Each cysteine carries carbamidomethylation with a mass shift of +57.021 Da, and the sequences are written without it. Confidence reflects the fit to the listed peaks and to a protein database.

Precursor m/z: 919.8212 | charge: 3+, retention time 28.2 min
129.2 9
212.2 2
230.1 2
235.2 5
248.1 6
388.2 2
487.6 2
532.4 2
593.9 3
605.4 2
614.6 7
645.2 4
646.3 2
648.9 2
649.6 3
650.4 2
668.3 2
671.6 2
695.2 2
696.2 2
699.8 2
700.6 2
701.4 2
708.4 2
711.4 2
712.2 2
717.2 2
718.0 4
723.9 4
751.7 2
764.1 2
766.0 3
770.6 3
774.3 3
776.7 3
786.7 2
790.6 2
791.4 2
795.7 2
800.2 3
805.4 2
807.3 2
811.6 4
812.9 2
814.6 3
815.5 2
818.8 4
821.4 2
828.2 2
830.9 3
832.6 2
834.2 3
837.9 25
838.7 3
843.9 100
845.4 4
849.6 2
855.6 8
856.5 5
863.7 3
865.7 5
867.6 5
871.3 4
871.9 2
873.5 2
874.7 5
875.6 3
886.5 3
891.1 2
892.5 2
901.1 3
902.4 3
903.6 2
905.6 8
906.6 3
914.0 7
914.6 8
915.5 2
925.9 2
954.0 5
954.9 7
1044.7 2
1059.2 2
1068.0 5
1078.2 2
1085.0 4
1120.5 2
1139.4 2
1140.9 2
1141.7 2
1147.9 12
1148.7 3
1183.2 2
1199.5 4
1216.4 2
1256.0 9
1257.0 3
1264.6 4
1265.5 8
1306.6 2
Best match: TKPHCNIGTIGHVDHGKTSLTAAITK - 99%
Mods: only the fixed ones | Precursor mass error: +0.9 ppm | Explained intensity: 36% | Residues whose order the peaks leave open: T1-K2, P3-H4, C5-I7, G8-D14, H15-K17, T18-I24, T25-K26
Peak annotations: 843.9 -> y24^3+ | 1147.9 -> y22^2+ | 129.2 -> y1-18 | 1256.0 -> b24^2+ or y24-18^2+ | 905.6 -> y9 | 248.1 -> y2 | 954.0 -> y19^2+ | 1264.6 -> y24^2+ | 766.0 -> b14^2+ | 906.6 -> y9 M+1

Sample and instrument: Biological source: Methylorubrum extorquens PA1. Sample details: strain: PA1; material: bacterial cells. The digest was prepared with trypsin. Acquisition: HCD on Orbitrap Fusion. MS2 resolution: low (0.5 m/z tolerance).